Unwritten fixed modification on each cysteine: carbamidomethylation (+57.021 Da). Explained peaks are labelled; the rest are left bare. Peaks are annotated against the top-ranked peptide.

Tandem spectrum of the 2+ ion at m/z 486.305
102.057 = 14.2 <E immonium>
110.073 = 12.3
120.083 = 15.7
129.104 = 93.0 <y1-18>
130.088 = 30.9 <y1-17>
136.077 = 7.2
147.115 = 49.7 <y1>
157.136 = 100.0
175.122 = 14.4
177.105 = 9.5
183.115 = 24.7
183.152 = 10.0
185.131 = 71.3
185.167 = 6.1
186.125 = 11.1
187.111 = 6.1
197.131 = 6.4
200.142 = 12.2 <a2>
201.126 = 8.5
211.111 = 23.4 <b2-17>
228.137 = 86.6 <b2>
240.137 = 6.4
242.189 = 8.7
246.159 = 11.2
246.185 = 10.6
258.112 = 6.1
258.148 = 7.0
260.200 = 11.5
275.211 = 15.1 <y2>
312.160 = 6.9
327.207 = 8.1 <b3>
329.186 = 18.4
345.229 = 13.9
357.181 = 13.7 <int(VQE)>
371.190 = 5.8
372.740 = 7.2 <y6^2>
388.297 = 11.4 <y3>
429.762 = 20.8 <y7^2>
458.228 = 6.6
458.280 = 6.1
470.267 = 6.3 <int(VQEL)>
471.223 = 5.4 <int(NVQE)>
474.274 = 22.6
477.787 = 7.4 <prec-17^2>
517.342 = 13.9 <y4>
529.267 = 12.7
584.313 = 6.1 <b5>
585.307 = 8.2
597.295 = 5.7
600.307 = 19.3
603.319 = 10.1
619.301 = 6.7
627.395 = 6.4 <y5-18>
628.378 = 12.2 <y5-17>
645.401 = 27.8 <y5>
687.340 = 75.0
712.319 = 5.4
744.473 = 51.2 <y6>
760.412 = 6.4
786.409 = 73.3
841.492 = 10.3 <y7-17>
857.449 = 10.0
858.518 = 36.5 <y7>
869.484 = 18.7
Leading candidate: LNVQELKK
Reliability: near certain
Not ruled out: none in contention
PTMs: none
Chemical formula: C43H78N12O13
Monoisotopic mass: 970.5811 Da
From protein: Amino acid ABC transporter ATP-binding protein (RAK27_02835, A0AAW9JVS6)
Protein positions: 4-11
Measured neutral mass: 970.595 Da
Order not fixed by the main ion series: none

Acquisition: Enzyme: trypsin. Recorded with HCD fragmentation (instrument: Q Exactive HF-X).